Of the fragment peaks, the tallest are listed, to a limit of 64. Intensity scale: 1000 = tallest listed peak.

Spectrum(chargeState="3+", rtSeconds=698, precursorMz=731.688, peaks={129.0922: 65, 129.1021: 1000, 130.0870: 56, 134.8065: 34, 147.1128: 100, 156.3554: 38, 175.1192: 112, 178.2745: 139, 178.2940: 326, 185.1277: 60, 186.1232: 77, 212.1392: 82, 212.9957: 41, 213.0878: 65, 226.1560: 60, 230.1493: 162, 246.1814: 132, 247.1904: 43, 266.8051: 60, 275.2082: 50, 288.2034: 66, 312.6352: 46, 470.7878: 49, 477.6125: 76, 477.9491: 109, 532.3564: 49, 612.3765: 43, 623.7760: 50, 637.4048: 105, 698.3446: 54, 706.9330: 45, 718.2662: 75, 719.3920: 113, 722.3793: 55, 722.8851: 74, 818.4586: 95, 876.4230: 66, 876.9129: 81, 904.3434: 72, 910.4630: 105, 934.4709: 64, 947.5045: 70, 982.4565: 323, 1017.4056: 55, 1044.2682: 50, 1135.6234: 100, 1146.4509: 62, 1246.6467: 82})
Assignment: TKPDC(cam)C(cam)GKGELEVGSTVEVK, fairly high, 90%
Modified residues: carbamidomethylation on C5 and carbamidomethylation on C6; Theoretical neutral mass: 2192.0453 Da; Intensity explained: 49%; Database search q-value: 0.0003; Organism: Mus musculus; Measured neutral mass: 2192.042 Da; Stretches of unproven order: T1-K2, P3-D4, C5-K8, G9-L11, G14-E18
Fragment ions: y1-H2O+ at 129.10, y1-NH3+ at 130.09, y1+ at 147.11, b2-H2O+ at 212.14, b2+ at 230.15, y2+ at 246.18, b11++ at 623.78, PDC(cam)C(cam)GK internal at 718.27, y7+ at 719.39, y8+ at 818.46, y16++ at 876.42, y9+ at 947.50, y18++ at 982.46, y12+ at 1246.65

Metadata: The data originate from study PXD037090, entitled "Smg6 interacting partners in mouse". Sampled organism(s): Mus musculus. Sample conditions: material: chromatoid body from testis; genotype: control (Smg6 floxed, Ngn3-Cre negative); extract: DDX4 immunoprecipitation (chromatoid body isolation). Digestion: trypsin. The spectra come from LTQ Orbitrap Elite, and fragmentation was by HCD.